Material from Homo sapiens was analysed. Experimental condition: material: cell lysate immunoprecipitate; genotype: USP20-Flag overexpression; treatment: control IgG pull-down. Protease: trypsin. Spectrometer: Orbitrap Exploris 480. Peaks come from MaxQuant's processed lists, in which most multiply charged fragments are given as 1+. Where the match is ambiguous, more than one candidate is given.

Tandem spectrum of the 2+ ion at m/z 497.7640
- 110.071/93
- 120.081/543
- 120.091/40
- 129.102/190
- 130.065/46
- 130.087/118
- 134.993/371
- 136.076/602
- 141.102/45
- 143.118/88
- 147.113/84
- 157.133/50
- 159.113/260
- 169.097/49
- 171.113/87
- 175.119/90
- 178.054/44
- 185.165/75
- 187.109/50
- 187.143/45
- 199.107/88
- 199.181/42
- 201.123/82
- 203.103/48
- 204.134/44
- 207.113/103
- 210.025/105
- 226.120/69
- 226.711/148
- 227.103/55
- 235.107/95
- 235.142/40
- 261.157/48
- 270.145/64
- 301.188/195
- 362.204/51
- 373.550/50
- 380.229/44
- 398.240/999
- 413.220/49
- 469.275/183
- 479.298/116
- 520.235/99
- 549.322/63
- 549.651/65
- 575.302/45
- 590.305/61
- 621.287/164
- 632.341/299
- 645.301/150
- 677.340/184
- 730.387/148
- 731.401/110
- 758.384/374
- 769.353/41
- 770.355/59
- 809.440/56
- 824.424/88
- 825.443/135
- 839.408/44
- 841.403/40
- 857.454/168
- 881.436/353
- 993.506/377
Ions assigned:
- y1 +K, 147.11
- y2 +N, 261.16
- y3 +T, 362.20
- y5 +DL, 590.31
- y6 +S, 677.34
- y7 +F, 824.42
- y8 +G, 881.44
- b2 +LG, 171.11
- b5 +FSD, 520.24
- y1-H2O, 129.10
- y1-NH3, 130.09
- a2, 143.12
- immonium F, 120.08
Hits:
* LGFSDLTNK (secure)
Mods: none | Chemical formula: C44H71N11O15 | Calculated monoisotopic mass: 993.5131 Da | Bond coverage: 8 of 8 | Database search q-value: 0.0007 | Species: Homo sapiens